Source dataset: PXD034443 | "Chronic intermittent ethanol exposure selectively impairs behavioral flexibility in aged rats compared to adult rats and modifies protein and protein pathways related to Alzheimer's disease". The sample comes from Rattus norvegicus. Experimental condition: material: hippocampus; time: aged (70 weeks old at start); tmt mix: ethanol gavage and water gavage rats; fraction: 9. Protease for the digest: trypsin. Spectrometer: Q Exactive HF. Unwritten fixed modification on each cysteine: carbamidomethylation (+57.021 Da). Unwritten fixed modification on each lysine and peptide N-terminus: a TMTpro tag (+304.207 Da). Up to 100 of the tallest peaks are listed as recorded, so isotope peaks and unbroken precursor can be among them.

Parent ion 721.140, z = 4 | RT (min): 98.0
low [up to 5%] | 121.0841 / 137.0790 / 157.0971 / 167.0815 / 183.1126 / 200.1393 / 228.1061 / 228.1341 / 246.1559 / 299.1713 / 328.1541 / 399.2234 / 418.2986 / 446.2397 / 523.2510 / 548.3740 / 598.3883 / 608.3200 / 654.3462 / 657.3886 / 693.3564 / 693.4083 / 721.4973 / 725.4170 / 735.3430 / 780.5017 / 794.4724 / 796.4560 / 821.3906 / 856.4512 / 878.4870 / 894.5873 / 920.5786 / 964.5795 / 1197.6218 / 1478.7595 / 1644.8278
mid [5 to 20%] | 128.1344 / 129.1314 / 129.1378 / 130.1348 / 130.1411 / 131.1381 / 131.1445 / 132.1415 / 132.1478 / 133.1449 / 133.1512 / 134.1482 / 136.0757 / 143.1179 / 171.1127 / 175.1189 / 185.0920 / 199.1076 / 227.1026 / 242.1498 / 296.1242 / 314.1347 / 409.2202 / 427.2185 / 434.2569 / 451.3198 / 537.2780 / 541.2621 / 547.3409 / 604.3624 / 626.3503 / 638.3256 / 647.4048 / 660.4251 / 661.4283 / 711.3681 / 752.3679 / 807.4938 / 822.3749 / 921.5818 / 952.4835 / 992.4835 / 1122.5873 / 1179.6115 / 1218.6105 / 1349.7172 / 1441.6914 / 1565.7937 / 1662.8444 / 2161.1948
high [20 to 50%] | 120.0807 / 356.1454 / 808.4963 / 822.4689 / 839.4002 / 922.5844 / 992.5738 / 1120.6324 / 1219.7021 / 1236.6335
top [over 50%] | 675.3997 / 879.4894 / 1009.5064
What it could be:
1. ELGAFGLQVPSELGGLGLSNTQYAR: 99%
Modifications: only the fixed ones; Calculated monoisotopic mass: 2880.5306 Da; Bond coverage: 24 of 24; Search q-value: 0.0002; Organism: Rattus norvegicus; Stretches of unproven order: none
Fragment assignments: 120.0807 [Imm-F], 121.0841 [Imm-F iso1], 128.1344 [tag reporter], 129.1314 [tag reporter], 129.1378 [tag reporter], 130.1348 [tag reporter], 130.1411 [tag reporter], 131.1381 [tag reporter], 131.1445 [tag reporter], 132.1415 [tag reporter], 132.1478 [tag reporter], 133.1449 [tag reporter], 133.1512 [tag reporter], 134.1482 [tag reporter], 136.0757 [Imm-Y], 137.0790 [Imm-Y iso1], 143.1179 [int. LG-CO], 157.0971 [int. PS-CO], 167.0815 [int. PS-H2O], 171.1127 [int. LG], 175.1189 [y1], 185.0920 [int. PS], 200.1393 [int. QV-CO], 228.1341 [int. QV], 242.1498 [int. LQ], 246.1559 [y2], 296.1242 [int. PSE-H2O], 299.1713 [int. GLQ], 314.1347 [int. PSE], 409.2202 [y3], 427.2185 [int. PSEL], 434.2569 [b1], 446.2397 [int. FGLQ], 537.2780 [y4], 541.2621 [int. PSELGG], 547.3409 [b2], 604.3624 [b3], 638.3256 [y5], 647.4048 [a4], 657.3886 [b4-H2O], 675.3997 [b4], 735.3430 [y6-NH3], 752.3679 [y6], 794.4724 [a5], 821.3906 [y7-H2O], 822.3749 [y7-NH3], 822.4689 [b5], 839.4002 [y7], 879.4894 [b6], 952.4835 [y8], 964.5795 [a7], 992.4835 [y9-NH3], 992.5738 [b7], 1009.5064 [y9], 1120.6324 [b8], 1122.5873 [y10], 1179.6115 [y11], 1219.7021 [b9], 1236.6335 [y12], 1349.7172 [y13], 1478.7595 [y14], 1565.7937 [y15], 1644.8278 [y16-H2O], 1662.8444 [y16]